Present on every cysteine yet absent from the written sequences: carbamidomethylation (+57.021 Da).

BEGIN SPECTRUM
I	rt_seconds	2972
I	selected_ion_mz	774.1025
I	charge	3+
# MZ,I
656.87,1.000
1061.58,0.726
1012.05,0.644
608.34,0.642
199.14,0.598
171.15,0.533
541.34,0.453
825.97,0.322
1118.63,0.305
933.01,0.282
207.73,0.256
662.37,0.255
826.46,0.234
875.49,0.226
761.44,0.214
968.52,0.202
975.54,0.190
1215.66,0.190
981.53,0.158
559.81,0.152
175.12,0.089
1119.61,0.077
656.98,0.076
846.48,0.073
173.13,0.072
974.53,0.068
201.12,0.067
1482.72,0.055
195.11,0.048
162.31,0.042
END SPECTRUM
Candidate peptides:
1. VVVSADVEGLTLRPDLDAPVVR	0.99
Formula: C102H174N28O33 | Error: +2.5 ppm | Cleavages seen: 11 of 21 | Protein match: Uncharacterized protein (RAM_41015, A0A9R0P5K5) | Taxon: Amycolatopsis mediterranei
Annotation:
- a2, 171.15
- y1, 175.12
- b2, 199.14
- y5, 541.34
- y14^2+, 761.44
- y15^2+, 825.97
- y16^2+, 875.49
- y17^2+, 933.01
- y18^2+, 968.52
- b19^2+, 974.53
- y9, 981.53
- y19^2+, 1012.05
- y20^2+, 1061.58
- y10-H2O, 1119.61

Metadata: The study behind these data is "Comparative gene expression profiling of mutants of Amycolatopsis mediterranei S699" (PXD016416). The sample was sourced from Amycolatopsis mediterranei S699. Proteome profiling compares wild type Amycolatopsis mediterranei S699 with the mutant DCO#34, which produces 24-desmethylrifamycin B, at 42 h and 96 h of growth to study how rifamycin and its analog are made. A strain that does not produce the analog serves as negative control. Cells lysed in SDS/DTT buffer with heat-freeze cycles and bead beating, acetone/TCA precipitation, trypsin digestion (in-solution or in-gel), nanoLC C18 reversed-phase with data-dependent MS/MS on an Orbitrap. Experimental condition: material: cells. Proteolysis was carried out with trypsin. The peptides were measured on Q Exactive.